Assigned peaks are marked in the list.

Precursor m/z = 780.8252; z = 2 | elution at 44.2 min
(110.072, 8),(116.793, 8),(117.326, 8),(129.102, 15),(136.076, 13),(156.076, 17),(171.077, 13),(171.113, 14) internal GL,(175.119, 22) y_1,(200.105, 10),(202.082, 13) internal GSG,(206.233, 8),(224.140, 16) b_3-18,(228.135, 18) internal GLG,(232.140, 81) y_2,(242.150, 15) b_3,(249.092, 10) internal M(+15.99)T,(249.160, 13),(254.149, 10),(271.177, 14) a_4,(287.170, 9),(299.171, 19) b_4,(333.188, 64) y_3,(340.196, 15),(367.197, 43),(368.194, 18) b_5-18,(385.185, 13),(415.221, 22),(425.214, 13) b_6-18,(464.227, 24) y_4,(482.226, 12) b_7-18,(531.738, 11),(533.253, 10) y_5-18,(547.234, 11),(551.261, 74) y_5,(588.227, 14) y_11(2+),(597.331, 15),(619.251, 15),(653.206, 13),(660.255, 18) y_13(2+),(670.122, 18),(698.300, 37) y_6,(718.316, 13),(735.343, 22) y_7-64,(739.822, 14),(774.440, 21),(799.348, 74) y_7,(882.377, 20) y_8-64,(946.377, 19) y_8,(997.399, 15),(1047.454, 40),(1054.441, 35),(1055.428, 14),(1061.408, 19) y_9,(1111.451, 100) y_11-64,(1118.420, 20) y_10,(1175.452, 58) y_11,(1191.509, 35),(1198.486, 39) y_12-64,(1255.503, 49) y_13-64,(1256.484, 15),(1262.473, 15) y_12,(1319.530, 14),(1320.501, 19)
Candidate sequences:
1) AGLGSGGDM(+15.99)TM(+15.99)SMTGR, 99%
Mods: oxidation on M9 and oxidation on M11; Molecular formula: C58H101N19O25S3; Calculated monoisotopic mass: 1559.6378 Da; Error: -1.3 ppm; Share of listed intensity explained: 63%; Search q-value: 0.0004; Source protein: Coiled-coil domain-containing protein 9 (Ccdc9, Q8VC31); Position in protein: 242-257; Taxon: Mus musculus; Neutral mass: 1559.636 Da; Residues the ladder does not order: A1-L3

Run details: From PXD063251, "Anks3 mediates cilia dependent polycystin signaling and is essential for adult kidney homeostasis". Sample source (organism): Mus musculus. Sample details: strain: Pkd1 flox/flox; Pax8rtTA; TetOCre; material: primary kidney cell culture; extract: anti-Anks3 immunoprecipitate, 75 kDa gel band. Enzyme used for proteolysis: trypsin. The experiment used Q Exactive Plus as its mass spectrometer.